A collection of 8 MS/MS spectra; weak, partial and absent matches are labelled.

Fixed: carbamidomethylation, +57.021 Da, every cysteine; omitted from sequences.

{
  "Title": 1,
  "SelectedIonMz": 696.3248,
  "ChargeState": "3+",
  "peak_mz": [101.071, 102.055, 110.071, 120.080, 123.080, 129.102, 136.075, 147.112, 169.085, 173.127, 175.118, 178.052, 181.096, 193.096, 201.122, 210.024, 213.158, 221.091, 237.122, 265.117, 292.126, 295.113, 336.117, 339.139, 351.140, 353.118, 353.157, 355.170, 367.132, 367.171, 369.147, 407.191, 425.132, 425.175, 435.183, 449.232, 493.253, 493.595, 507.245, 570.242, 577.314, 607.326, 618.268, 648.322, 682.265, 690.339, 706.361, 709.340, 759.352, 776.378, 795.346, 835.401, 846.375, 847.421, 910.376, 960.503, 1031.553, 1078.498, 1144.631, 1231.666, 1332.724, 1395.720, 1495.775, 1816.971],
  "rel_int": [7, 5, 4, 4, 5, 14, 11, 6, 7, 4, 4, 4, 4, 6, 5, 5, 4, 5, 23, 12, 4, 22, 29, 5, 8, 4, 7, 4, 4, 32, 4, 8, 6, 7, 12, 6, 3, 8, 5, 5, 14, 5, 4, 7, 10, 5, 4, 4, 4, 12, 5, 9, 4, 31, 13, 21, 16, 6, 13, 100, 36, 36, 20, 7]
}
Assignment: LEHVVQEENVDISEDGM(+15.99)K, probability 90%
Formula: C86H139N23O35S
Protein: Replication factor C subunit 5 (Rfc5, Q9D0F6)
Protein's organism: Mus musculus
Fragment annotation: y1 at 147.112, y6 at 682.265, y7 at 795.346, y8 at 910.376, b9 at 1078.498, y1-H2O at 129.102, y6-CH4SO at 618.268, y8-CH4SO at 846.375, Q immonium at 101.071, E immonium at 102.055, H immonium at 110.071

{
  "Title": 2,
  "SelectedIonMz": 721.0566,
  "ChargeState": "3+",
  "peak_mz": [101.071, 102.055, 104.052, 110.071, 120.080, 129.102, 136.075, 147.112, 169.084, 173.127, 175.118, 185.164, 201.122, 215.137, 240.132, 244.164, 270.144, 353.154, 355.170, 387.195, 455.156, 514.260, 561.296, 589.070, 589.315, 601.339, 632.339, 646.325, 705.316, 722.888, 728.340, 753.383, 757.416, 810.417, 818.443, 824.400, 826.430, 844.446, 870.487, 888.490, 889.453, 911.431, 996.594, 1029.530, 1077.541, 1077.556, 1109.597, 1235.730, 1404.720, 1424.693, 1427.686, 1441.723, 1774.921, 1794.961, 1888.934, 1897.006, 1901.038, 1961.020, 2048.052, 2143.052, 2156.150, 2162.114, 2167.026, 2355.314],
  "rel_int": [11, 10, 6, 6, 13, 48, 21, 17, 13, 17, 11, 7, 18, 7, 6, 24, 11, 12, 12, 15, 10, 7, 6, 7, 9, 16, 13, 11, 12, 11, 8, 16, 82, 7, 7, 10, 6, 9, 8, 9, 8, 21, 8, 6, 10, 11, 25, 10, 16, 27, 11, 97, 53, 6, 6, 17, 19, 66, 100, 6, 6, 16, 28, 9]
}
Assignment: ISSVSEVMKDSKLPVAQSQK, probability 90%
Formula: C92H161N25O32S
Protein: MICOS complex subunit Mic60 (Immt, Q8CAQ8)
Protein's organism: Mus musculus
Fragment annotation: y1 at 147.112, y5 at 561.296, y7 at 757.416, y8 at 870.487, y15 2+ at 844.446, y16 at 1774.921, y18 at 1961.020, y19 at 2048.052, b2 at 201.122, b12 2+ at 646.325, b13 at 1404.720, y1-H2O at 129.102, b3-H2O at 270.144, a2 at 173.127, Q immonium at 101.071, E immonium at 102.055, M immonium at 104.052

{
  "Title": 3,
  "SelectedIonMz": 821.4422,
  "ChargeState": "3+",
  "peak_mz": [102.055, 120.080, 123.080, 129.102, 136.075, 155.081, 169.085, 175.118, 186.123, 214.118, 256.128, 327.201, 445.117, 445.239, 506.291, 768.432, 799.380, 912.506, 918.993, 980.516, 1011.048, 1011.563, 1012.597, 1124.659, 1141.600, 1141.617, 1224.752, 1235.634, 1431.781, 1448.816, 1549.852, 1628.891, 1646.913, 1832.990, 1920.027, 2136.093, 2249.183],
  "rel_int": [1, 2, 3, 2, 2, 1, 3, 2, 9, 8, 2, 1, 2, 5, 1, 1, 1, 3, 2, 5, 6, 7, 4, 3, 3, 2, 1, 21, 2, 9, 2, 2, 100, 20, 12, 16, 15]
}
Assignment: NVLDTSWPTPPPALREASELLR, probability 90%
Formula: C110H176N30O34
Fragment annotation: y1 at 175.118, y13 at 1448.816, y14 at 1549.852, y15 at 1646.913, y16 at 1832.990, y17 at 1920.027, y18 2+ at 1011.048, y19 at 2136.093, y20 at 2249.183, b2 at 214.118, b3 at 327.201, y13-NH3 at 1431.781, y15-H2O at 1628.891, a2 at 186.123, E immonium at 102.055

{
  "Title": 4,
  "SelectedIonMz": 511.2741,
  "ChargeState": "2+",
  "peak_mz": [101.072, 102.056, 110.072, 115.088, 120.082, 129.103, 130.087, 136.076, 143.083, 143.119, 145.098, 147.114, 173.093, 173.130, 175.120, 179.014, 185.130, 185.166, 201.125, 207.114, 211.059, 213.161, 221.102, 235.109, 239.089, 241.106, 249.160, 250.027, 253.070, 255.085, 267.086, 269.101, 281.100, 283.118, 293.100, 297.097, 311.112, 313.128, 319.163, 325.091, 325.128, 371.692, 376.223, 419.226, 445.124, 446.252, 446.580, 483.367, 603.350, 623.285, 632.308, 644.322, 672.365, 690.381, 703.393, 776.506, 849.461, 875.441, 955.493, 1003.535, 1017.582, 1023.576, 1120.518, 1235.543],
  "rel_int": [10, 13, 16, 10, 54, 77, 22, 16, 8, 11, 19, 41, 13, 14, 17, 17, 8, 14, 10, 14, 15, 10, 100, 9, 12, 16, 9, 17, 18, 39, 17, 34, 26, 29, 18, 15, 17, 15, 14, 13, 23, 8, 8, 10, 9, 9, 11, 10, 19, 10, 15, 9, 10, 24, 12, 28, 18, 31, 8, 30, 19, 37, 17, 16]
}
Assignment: TANRLFGDK, probability 90%
Formula: C44H72N14O14
Fragment annotation: y1 at 147.114, y3 at 319.163, y7 at 849.461, b2 at 173.093, b6 at 703.393, b8 at 875.441, y1-H2O at 129.103, y1-NH3 at 130.087, a2 at 145.098, F immonium at 120.082

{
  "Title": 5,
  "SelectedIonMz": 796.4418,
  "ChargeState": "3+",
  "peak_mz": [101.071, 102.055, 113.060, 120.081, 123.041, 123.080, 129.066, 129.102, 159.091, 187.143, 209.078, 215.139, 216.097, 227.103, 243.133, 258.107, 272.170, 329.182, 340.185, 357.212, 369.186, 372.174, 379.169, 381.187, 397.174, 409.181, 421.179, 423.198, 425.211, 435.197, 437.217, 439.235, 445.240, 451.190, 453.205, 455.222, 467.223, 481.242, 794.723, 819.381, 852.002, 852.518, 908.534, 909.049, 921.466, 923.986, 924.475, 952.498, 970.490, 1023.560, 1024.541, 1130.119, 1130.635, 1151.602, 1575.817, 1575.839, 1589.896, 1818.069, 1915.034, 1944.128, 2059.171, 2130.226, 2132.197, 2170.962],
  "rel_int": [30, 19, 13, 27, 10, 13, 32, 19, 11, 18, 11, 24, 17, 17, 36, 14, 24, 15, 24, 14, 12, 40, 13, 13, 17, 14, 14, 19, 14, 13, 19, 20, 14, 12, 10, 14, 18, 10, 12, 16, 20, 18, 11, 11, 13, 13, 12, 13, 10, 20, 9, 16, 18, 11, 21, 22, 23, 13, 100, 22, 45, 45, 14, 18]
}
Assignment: GAEADQIIEYLKQQVALLKEK, probability 90%
Formula: C107H179N27O34
Protein: Aminoacyl tRNA synthase complex-interacting multifunctional protein 1 (Aimp1, P31230)
Protein's organism: Mus musculus
Fragment annotation: y13 at 1589.896, y14 2+ at 852.002, y15 2+ at 908.534, y16 at 1944.128, y17 at 2059.171, y18 at 2130.226, y19 2+ at 1130.119, b2 at 129.066, b3 at 258.107, y1-H2O at 129.102, a2 at 101.071, E immonium at 102.055

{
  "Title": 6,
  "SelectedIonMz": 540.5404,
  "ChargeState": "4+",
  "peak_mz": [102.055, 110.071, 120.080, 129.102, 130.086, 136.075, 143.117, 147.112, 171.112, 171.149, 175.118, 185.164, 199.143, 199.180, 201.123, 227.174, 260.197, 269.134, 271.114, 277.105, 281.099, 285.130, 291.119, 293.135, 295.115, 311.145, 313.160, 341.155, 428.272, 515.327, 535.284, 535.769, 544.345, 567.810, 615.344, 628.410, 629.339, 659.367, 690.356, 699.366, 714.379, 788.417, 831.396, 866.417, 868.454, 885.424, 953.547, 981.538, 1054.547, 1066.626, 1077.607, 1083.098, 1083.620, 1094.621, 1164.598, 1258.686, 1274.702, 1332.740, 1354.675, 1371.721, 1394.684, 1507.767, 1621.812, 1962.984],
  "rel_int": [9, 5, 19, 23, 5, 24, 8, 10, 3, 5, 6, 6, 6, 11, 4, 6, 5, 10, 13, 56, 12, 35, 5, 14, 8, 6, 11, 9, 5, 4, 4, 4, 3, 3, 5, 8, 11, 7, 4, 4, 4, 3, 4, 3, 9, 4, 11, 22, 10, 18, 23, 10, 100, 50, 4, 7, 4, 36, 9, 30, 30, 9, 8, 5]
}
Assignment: IQRRGPCIIYNEDNGIIK, probability 99%
Formula: C93H155N29O28S
Fragment annotation: y1 at 147.112, y2 at 260.197, y5 at 544.345, y6 at 659.367, y7 at 788.417, b7 at 868.454, b8 at 981.538, b9 at 1094.621, b10 2+ at 629.339, b11 at 1371.721, y1-H2O at 129.102, y1-NH3 at 130.086, y8-NH3 at 885.424, b9-NH3 at 1077.607, a8 at 953.547, a9 at 1066.626, E immonium at 102.055, Y immonium at 136.075

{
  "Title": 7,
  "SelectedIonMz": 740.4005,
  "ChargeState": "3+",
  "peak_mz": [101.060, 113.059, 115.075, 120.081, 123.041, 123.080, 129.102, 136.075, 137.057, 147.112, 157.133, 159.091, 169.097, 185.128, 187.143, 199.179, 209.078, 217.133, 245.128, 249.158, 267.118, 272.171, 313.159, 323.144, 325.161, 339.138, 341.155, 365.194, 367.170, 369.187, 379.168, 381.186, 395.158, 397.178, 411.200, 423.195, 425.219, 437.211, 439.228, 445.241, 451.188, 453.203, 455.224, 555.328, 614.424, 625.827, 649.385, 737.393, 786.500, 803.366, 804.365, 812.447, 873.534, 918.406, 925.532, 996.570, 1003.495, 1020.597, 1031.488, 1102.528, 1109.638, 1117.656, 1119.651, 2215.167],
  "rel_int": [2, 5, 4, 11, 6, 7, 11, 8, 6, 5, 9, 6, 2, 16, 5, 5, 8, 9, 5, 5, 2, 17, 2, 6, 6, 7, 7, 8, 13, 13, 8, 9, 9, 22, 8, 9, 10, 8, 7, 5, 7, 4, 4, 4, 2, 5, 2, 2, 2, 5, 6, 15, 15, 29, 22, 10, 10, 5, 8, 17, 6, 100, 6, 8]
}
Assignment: WLKSCENLAPFSTALQLLK, probability 99%
Formula: C102H163N25O28S
Protein: Aminoacyl tRNA synthase complex-interacting multifunctional protein 2 (Aimp2, Q8R010)
Protein's organism: Mus musculus
Fragment annotation: y1 at 147.112, y3 2+ at 187.143, y5 at 614.424, y7 at 786.500, y8 at 873.534, y9 at 1020.597, y10 at 1117.656, b6 at 804.365, b7 at 918.406, b8 at 1031.488, b9 at 1102.528, y1-H2O at 129.102, b7-NH3 2+ at 451.188, a2 at 272.171, a8 at 1003.495, F immonium at 120.081, W immonium at 159.091

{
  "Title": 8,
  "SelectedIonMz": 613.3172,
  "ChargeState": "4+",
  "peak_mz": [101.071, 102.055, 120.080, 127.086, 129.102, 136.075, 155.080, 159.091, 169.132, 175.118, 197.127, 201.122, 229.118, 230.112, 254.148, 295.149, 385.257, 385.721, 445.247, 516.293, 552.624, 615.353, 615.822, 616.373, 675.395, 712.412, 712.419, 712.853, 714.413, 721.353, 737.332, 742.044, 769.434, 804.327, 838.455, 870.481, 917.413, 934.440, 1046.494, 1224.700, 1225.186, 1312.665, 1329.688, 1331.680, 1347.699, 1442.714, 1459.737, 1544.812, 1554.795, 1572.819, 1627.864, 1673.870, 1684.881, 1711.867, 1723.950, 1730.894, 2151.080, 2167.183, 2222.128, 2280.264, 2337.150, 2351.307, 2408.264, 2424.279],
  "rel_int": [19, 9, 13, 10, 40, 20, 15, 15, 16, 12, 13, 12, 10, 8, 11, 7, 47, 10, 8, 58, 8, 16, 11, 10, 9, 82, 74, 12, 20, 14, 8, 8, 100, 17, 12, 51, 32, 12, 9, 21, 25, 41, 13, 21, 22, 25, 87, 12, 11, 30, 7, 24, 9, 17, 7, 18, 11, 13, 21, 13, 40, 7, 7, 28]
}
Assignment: LDAYNQEKQNFIQHFSQIVK, probability 60%
Fragment annotation: y17 at 2151.080, y18 at 2222.128, y19 at 2337.150, b2 at 229.118, b17 2+ at 1046.494, y1-H2O at 129.102, a2 at 201.122, Q immonium at 101.071, E immonium at 102.055, F immonium at 120.080, Y immonium at 136.075

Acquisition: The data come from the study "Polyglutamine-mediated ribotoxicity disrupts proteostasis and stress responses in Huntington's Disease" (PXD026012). The study's record names Homo sapiens and Mus musculus. The study asks how polyglutamine-expanded huntingtin disrupts translation, leading to ribosome pausing, collisions and eIF5A depletion in Huntington's disease models. Proteomics was done on isolated polysomes, including RNase-digested polysomes, and on detergent-resistant aggregate fractions from HD mouse brain and cultured cells. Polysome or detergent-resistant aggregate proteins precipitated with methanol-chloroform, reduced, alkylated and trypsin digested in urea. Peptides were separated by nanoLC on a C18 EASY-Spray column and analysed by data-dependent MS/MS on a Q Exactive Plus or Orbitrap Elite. The protein sample was treated with trypsin for digestion. Fragment peaks have been charge-reduced to 1+ wherever their charge could be determined.